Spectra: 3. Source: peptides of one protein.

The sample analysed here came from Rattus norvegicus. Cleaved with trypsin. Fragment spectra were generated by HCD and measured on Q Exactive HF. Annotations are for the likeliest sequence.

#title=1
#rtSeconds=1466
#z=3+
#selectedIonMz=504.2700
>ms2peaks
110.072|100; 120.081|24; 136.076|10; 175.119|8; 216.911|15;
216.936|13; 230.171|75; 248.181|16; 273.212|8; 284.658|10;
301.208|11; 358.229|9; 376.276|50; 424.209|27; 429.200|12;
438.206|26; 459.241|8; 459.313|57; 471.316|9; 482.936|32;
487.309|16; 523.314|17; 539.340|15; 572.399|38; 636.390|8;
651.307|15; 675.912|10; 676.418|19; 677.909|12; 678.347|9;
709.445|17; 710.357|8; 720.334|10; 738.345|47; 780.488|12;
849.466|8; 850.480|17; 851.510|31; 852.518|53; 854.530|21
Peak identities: y1 +K[TMT6plex] (376.276), y2 +M[Oxidation] (523.314), y3 +L (636.390), b3 +[TMT6plex]-NC[Carbamidomethyl]F (651.307), b4 +S (738.345), b5++ +H (438.206), y2-CH4SO (459.313), y3-CH4SO (572.399), b4-H2O (720.334), b5-H2O++ (429.200), parent-CH4SO+++ (482.936), Imm-H (110.072), Imm-F (120.081), tag ion (230.171)
ID: [TMT6plex]-NC[Carbamidomethyl]FSHLM[Oxidation]K[TMT6plex] (prob. 99%)

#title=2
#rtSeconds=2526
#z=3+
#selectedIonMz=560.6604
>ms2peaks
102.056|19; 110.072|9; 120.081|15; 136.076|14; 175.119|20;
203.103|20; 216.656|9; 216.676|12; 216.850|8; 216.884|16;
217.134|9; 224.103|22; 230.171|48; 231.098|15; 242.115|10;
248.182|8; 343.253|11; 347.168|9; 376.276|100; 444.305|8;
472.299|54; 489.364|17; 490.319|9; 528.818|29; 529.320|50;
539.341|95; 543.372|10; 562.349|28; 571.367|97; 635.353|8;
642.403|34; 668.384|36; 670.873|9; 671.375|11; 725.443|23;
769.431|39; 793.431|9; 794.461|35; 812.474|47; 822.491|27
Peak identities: y1 +K[TMT6plex] (376.276), y2 +Y (539.341), y3 +E (668.384), y4 +T (769.431), b1 +[TMT6plex]-I (343.253), b2 +E (472.299), b3 +V (571.367), b5 +PG (725.443), b6 +S (812.474), b6-H2O (794.461), a2 (444.305), a3 (543.372), internal-TE-CO (203.103), internal-PGS-H2O (224.103), internal-TE (231.098), internal-PGS (242.115), Imm-E (102.056), Imm-Y (136.076), tag ion (230.171)
ID: [TMT6plex]-IEVPGSVTEYK[TMT6plex] (prob. 99%)

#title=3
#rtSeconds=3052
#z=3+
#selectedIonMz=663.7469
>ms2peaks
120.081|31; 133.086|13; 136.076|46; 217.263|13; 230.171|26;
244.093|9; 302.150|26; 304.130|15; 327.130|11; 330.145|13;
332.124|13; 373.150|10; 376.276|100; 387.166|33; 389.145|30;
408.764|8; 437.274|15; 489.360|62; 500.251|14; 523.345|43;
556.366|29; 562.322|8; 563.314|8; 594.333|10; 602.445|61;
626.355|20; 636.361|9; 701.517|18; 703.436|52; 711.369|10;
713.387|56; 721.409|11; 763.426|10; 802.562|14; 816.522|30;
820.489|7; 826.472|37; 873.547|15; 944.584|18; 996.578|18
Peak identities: y1 +K[TMT6plex] (376.276), y2 +L (489.360), y3 +L (602.445), y4 +V (701.517), y5 +T (802.562), b4 (556.366), b5 +F (703.436), b6 +I (816.522), b7 +G (873.547), b8 +A (944.584), internal-NE (244.093), Imm-F (120.081), tag ion (230.171)
ID: [TMT6plex]-GGVLFIGANETVLLK[TMT6plex] (prob. 99%)

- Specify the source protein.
  Mannose-6-phosphate isomerase (Mpi, Q68FX1).

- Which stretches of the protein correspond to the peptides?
  NCFSHLMK (196-203), IEVPGSVTEYK (350-360), GGVLFIGANETVLLK (393-407).

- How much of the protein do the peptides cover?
  Together they cover 34 out of 423 residues (8%).